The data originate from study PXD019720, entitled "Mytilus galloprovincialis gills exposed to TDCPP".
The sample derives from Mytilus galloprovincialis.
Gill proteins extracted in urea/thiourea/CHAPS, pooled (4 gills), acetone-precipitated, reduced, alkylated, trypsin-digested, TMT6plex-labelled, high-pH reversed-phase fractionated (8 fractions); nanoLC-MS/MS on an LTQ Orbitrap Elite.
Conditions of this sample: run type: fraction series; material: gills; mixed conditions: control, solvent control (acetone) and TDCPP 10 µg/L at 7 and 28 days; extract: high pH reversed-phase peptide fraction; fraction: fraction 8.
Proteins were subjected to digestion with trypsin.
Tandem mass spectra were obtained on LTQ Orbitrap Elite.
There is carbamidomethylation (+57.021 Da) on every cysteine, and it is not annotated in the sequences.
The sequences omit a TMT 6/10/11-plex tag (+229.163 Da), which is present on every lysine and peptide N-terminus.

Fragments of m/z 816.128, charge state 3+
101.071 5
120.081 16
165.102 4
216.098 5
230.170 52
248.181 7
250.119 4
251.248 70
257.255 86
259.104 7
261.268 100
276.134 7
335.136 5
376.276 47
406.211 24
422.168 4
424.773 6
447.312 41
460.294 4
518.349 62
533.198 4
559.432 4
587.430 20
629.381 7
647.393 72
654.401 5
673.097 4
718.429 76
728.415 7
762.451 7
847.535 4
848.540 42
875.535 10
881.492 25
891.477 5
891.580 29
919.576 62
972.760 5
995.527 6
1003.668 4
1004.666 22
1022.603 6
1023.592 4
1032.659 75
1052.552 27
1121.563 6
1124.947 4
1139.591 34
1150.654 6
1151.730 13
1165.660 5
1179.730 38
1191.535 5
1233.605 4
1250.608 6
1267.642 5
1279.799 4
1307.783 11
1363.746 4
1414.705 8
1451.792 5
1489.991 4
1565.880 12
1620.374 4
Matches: {"KFNALFQSGNYAEAAK": "99%"}
Modified residues: only the fixed ones | Molecular formula: C104[13C]12H179N24[15N]3O30 | Calculated mass: 2445.3625 Da | Intensity explained: 68% | Bonds covered: 14 of 15 | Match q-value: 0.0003 | Protein: Clathrin heavy chain (MGAL_10B026917, A0A8B6GYC9) | Taxon: Mytilus galloprovincialis | Residues whose order the peaks leave open: F2-N3
Ion assignments:
* 376.276 = y1
* 447.312 = y2
* 518.349 = y3
* 647.393 = y4
* 718.429 = y5
* 881.492 = y6
* 995.527 = y7
* 1052.552 = y8
* 1139.591 = y9
* 1267.642 = y10
* 1414.705 = y11
* 587.430 = b1
* 848.540 = b3
* 424.773 = b3 2+
* 919.576 = b4
* 460.294 = b4 2+
* 1032.659 = b5
* 1179.730 = b6
* 1307.783 = b7
* 654.401 = b7 2+
* 1565.880 = b10
* 629.381 = y4-H2O
* 1250.608 = y10-NH3
* 559.432 = a1
* 891.580 = a4
* 1004.666 = a5
* 1151.730 = a6
* 1279.799 = a7
* 216.098 = int. QS
* 259.104 = int. SGN
* 276.134 = int. FQ
* 335.136 = int. GNY
* 422.168 = int. SGNY
* 101.071 = imm. Q
* 120.081 = imm. F
* 230.170 = tag ion